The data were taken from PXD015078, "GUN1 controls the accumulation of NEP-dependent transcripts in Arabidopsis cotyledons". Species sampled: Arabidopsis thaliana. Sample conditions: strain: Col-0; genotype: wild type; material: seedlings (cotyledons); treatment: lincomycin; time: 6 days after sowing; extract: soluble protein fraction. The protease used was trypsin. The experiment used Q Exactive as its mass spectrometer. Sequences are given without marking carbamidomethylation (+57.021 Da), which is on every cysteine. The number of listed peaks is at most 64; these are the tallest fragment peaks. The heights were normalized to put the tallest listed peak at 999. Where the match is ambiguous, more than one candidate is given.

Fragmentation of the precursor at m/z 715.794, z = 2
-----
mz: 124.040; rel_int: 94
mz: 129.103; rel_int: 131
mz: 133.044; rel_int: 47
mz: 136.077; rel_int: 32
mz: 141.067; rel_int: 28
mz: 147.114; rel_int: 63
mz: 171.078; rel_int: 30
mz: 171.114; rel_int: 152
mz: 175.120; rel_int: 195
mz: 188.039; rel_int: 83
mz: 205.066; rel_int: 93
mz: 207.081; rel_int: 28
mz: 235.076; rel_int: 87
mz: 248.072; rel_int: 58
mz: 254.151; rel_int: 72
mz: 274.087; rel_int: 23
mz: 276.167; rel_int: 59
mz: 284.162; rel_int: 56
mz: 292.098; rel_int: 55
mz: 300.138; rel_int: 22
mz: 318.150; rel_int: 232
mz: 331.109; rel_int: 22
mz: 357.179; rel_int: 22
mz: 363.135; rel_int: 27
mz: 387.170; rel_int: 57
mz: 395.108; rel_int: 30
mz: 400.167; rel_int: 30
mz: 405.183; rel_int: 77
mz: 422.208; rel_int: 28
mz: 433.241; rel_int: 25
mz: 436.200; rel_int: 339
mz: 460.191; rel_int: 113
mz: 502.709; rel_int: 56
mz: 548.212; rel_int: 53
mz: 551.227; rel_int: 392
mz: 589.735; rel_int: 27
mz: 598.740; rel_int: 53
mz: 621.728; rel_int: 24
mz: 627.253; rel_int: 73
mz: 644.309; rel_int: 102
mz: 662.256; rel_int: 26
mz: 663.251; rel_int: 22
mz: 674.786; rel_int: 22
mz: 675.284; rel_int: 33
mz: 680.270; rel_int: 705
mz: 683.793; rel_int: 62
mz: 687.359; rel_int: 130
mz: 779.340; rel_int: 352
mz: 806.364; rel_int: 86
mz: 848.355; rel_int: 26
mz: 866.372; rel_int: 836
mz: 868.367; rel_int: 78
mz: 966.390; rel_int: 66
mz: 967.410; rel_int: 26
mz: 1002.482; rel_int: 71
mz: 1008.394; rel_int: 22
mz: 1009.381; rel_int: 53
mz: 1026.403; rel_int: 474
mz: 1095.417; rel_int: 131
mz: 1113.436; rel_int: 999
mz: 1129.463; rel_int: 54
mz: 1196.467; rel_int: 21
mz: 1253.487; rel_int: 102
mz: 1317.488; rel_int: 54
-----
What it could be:
#1 LGM[Oxidation]SCSVEDCTR [firm]
Calculated mass: 1429.5636 Da; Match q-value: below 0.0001; Protein match: Probable calcium-binding protein CML27 (CML27, Q9LE22); Location: 120-131; Taxon: Arabidopsis thaliana; Observed mass: 1429.573 Da; Order taken from the database: none
Assignments: [(133.044, "Imm-C(cam)"), (171.114, "b2+"), (175.120, "y1+"), (205.066, "GM[Oxidation] internal"), (207.081, "M[Oxidation]S-CO internal"), (235.076, "M[Oxidation]S internal"), (248.072, "SC internal"), (254.151, "b3-CH4SO+"), (274.087, "GM[Oxidation]S-H2O internal"), (276.167, "y2+"), (292.098, "GM[Oxidation]S internal"), (300.138, "b3-H2O+"), (318.150, "b3+"), (387.170, "b4-H2O+"), (395.108, "M[Oxidation]SC internal"), (405.183, "b4+"), (436.200, "y3+"), (548.212, "y9-H2O++"), (551.227, "y4+"), (621.728, "y10-H2O++"), (662.256, "y5-H2O+"), (680.270, "y5+"), (683.793, "prec-CH4SO++"), (779.340, "y6+"), (848.355, "y7-H2O+"), (866.372, "y7+"), (1008.394, "y8-H2O+"), (1009.381, "y8-NH3+"), (1026.403, "y8+"), (1095.417, "y9-H2O+"), (1113.436, "y9+"), (1196.467, "y10-CH4SO+"), (1253.487, "y11-CH4SO+"), (1317.488, "y11+")]